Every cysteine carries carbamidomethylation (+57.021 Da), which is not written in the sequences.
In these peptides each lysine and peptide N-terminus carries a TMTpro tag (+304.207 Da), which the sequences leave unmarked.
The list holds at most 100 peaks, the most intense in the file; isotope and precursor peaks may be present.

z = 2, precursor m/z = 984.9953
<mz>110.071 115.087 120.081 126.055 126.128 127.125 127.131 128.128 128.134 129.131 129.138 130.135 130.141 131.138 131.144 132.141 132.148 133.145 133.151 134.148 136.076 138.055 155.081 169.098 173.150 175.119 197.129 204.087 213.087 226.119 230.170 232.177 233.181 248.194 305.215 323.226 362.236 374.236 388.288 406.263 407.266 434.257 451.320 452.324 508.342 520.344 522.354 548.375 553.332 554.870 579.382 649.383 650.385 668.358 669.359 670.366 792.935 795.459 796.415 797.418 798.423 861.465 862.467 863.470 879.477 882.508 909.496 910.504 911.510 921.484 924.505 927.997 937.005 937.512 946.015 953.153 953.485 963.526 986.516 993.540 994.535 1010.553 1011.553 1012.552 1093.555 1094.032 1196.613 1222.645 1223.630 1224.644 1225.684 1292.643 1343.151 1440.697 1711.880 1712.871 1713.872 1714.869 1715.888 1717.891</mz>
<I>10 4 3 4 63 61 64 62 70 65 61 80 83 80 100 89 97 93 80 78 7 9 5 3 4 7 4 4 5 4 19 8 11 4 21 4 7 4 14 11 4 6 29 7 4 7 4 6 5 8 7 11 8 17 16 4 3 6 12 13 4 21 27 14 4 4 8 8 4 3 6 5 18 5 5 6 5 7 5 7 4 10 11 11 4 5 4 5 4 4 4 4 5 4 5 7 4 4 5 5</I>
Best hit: TFDQLTPDES[+79.9663]K
Estimated confidence: confident
Could also be: none in contention
Calculated mass: 1967.9738 Da
Mass error: +1.1 ppm
Share of listed intensity explained: 78%
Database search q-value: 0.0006
Protein match: Reticulocalbin-1 (RCN1, Q15293)
Location: 71-81
Species: Homo sapiens
Interpreted peaks:
mz,ion
451.32,y1
406.26,b1
553.33,b2
668.36,b3
796.42,b4
909.50,b5
1010.55,b6
1222.65,b8
520.34,y2-H3PO4
649.38,y3-H3PO4
861.47,y5-H3PO4
120.08,imm F
305.22,whole tag
126.13,reporter ion
127.13,reporter ion
127.13,reporter ion
128.13,reporter ion
128.13,reporter ion
129.13,reporter ion
129.14,reporter ion
130.14,reporter ion
130.14,reporter ion
131.14,reporter ion
131.14,reporter ion
132.14,reporter ion
132.15,reporter ion
133.15,reporter ion
133.15,reporter ion
134.15,reporter ion
407.27,b1 iso1
452.32,y1 iso1
650.39,y3-H3PO4 iso1
910.50,b5 iso1
911.51,b5 iso2
1011.55,b6 iso1
1012.55,b6 iso2

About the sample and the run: The origin of the sample is Homo sapiens. The peptides come from proteins digested with trypsin. Mass spectrometer Orbitrap Exploris 480, fragmentation HCD.